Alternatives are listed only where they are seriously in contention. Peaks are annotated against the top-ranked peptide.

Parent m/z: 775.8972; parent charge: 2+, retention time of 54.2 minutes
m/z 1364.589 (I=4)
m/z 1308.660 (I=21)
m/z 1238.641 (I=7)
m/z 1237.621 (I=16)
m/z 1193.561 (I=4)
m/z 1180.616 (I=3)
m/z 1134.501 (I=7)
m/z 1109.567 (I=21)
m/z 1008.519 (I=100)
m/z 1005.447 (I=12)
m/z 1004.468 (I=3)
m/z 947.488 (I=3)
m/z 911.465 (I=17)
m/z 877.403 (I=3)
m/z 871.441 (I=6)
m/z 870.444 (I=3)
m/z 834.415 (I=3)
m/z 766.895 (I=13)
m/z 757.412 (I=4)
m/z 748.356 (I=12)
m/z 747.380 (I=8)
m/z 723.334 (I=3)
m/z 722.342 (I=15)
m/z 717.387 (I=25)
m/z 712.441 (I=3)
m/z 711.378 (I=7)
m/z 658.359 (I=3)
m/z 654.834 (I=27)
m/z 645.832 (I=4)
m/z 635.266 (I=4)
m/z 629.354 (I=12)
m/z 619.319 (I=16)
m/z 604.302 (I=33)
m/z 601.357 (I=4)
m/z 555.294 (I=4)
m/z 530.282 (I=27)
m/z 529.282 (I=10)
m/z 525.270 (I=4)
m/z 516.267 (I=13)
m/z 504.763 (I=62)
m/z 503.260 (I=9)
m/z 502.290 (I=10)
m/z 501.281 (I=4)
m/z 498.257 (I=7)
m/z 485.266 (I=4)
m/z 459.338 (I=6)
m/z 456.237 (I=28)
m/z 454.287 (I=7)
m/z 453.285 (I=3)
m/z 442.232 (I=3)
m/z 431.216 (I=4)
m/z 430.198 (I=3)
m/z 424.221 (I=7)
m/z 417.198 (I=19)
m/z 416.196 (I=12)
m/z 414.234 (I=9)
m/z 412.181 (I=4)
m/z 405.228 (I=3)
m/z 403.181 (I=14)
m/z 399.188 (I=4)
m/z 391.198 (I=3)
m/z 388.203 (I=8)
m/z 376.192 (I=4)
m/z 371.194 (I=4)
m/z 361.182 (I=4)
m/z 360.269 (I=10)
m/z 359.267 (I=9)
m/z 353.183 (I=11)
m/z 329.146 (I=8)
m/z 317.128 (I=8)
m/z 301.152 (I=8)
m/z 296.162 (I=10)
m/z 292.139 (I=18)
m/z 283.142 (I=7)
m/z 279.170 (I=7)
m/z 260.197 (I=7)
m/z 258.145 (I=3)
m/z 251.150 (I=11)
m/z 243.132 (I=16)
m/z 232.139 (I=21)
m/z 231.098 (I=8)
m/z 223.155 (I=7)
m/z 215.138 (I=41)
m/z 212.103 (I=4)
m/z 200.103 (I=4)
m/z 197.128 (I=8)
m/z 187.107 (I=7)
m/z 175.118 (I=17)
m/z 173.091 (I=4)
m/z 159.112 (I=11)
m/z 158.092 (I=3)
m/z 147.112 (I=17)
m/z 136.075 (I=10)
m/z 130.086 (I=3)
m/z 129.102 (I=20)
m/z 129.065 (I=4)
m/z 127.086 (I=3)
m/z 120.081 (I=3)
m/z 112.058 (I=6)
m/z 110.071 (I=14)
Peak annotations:
| m/z | ion |
|---|---|
| 110.071 | imm. H |
| 129.065 | int(AG) |
| 158.092 | y(1)-NH3 |
| 173.091 | int(AT) |
| 175.118 | y(1) |
| 200.103 | int(AGA) |
| 215.138 | a(2) |
| 232.139 | y(2) |
| 243.132 | b(2) |
| 292.139 | int(PH[Carbamidomethyl]) |
| 296.162 | b(3)-H2O |
| 301.152 | int(AGAT) |
| 329.146 | int(AAEG) |
| 353.183 | b(4)-H2O |
| 361.182 | y(3) |
| 371.194 | b(4) |
| 414.234 | a(5) |
| 424.221 | b(5)-H2O |
| 442.232 | b(5) |
| 456.237 | y(8)++ |
| 503.260 | y(5) |
| 504.763 | y(9)++ |
| 525.270 | b(6)-H2O |
| 555.294 | y(10)++ |
| 604.302 | y(6) |
| 619.319 | y(12)++ |
| 645.832 | y(13)-H2O++ |
| 654.834 | y(13)++ |
| 711.378 | y(14)++ |
| 717.387 | y(7) |
| 766.895 | precursor-H2O++ |
| 834.415 | b(8) |
| 911.465 | y(8) |
| 947.488 | b(9) |
| 1008.519 | y(9) |
| 1109.567 | y(10) |
| 1180.616 | y(11) |
| 1237.621 | y(12) |
| 1308.660 | y(13) |
Likeliest peptide: EIAGATPH[Carbamidomethyl]ITAAEGR
Certainty: fairly high, 90%
Intensity explained: 58%
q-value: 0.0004
Taxon: Mus musculus
Measured neutral mass: 1549.780 Da

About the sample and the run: The sample under study is from Mus musculus. Sample details: genotype: wild type. Protein cleavage by trypsin. The instrument was Q Exactive Plus, and the fragmentation method was HCD.